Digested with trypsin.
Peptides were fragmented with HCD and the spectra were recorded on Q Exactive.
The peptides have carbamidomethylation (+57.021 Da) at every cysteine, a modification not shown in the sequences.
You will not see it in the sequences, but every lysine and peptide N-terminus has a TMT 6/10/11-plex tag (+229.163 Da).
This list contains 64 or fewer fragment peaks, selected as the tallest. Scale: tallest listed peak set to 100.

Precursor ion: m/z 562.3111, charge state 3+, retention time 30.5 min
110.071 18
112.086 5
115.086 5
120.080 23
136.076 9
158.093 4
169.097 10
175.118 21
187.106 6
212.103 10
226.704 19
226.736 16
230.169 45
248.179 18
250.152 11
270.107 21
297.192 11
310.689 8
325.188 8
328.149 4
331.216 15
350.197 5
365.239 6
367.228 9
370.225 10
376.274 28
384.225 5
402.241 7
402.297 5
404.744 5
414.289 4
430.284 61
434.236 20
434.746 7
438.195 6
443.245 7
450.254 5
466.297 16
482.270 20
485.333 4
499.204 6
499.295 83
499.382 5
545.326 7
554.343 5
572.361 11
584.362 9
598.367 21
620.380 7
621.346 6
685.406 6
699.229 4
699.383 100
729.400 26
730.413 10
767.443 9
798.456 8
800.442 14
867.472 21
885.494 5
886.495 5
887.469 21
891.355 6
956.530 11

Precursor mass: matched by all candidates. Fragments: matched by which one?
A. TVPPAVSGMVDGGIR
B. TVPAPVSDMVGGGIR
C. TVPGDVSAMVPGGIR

The peptide is TVPGDVSAMVPGGIR (C). Series b and y, matched ions: 4 for A, 5 for B and 15 for C.

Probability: 0.99
What each peak is:
175.118: y1 +R
402.241: y4 +GGI
499.295: y5 +P
250.152: y5²⁺
598.367: y6 +V
729.400: y7 +M
800.442: y8 +A
887.469: y9 +S
331.216: b1 +T
430.284: b2 +V
584.362: b4 +PG
699.383: b5 +D
798.456: b6 +V
885.494: b7 +S
956.530: b8 +A
158.093: y1-NH3
482.270: y5-NH3
867.472: b7-H2O
402.297: a2
169.097: internal-VS-H2O
187.106: internal-VS
212.103: internal-PGG
270.107: internal-PGD
325.188: internal-PGGI
112.086: imm R-NH3
230.169: tag ion
730.413: y7+i